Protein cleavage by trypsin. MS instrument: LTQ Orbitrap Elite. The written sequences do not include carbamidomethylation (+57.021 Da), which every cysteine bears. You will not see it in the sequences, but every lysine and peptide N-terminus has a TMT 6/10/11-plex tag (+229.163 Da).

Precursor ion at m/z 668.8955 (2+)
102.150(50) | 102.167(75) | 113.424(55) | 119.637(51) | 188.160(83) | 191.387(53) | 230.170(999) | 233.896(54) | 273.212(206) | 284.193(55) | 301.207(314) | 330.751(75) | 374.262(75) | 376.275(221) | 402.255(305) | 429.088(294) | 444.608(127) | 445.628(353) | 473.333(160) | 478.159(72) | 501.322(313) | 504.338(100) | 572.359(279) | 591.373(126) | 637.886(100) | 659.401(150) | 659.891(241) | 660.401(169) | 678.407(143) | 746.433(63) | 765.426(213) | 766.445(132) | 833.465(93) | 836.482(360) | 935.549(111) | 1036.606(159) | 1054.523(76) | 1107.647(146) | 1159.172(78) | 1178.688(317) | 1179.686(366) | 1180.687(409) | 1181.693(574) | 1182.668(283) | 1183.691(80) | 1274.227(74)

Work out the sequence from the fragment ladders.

A neutral mass of 1335.776 Da follows from the precursor at m/z 668.8955 with charge 2+.

The y-ion series, read from the C-terminus, with a start of 19.018 (water plus a proton):
y1 376.275: +357.257 = K(+229.16)
y2 504.338: +128.063 = Q
y3 591.373: +87.035 = S
y4 678.407: +87.034 = S
y5 765.426: +87.019 = S
y6 836.482: +71.056 = A
y7 935.549: +99.067 = V
y8 1036.606: +101.057 = T
From the final y ion to the full peptide (MH+): 300.18 = A with the terminal +229.16

b ladder from the N-terminus, baseline proton = 1.007:
b1 301.207: +300.200 = A with the terminal +229.16
b2 402.255: +101.048 = T
b3 501.322: +99.067 = V
b4 572.359: +71.037 = A
b5 659.401: +87.042 = S
b6 746.433: +87.032 = S
b7 833.465: +87.032 = S
Subtract the last b ion from the whole peptide (MH+, less water): 485.31 = a gap (could be K(+229.16) + Q, in either order)

Match = ATVASSSQK, mass (calc.) = 1335.776 Da.

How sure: 0.99
Assignments: whole tag at 230.170 | y6 at 836.482 | b1 at 301.207 | b3 at 501.322 | b2 at 402.255 | b4 at 572.359 | parent-H2O++ at 659.891 | y1 at 376.275 | y5 at 765.426 | a1 at 273.212 | y4-H2O at 660.401 | a3 at 473.333 | y8 at 1036.606 | b5 at 659.401 | y4 at 678.407 | y3 at 591.373 | y7 at 935.549 | y2 at 504.338 | b7 at 833.465 | a2 at 374.262 | b6 at 746.433